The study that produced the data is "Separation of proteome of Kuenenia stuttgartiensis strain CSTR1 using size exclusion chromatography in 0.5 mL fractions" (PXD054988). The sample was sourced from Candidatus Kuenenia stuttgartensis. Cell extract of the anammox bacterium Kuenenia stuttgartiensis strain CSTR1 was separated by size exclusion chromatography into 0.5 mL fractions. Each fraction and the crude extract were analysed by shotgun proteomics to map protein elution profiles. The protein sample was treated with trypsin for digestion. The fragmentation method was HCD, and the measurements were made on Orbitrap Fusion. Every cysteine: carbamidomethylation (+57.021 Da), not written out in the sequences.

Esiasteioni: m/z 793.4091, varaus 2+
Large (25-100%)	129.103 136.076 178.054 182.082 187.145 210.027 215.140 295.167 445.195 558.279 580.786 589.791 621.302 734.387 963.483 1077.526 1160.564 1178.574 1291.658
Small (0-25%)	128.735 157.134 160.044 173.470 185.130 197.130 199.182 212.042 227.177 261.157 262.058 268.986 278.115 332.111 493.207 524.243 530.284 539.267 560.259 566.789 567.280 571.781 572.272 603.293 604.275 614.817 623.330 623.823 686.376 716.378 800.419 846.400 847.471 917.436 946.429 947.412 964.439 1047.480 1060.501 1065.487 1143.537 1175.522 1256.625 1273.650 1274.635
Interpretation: ITDDLKNYNTILY
Probability: 99%
Molecular formula: C72H112N16O24; Calculated mass: 1584.8035 Da; Intensity explained: 59%; Backbone bonds with an ion: 10 of 12; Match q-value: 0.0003; Precursor neutral mass: 1584.804 Da; Order not fixed by the main ion series: I1-T2
Matched peaks: 136.08 = imm. Y, 182.08 = y1, 187.15 = a2, 197.13 = b2-H2O, 199.18 = internal-IL-CO, 215.14 = b2, 227.18 = internal-IL, 278.12 = internal-NY, 295.17 = y2, 332.11 = internal-TDD, 445.20 = b4, 493.21 = internal-NYNT, 530.28 = a5, 539.27 = b9(2+), 558.28 = b5, 580.79 = b10-H2O(2+), 589.79 = b10(2+), 686.38 = b6, 800.42 = b7, 963.48 = b8, 1060.50 = b9-NH3, 1077.53 = b9, 1160.56 = b10-H2O, 1178.57 = b10, 1273.65 = b11-H2O, 1274.64 = b11-NH3, 1291.66 = b11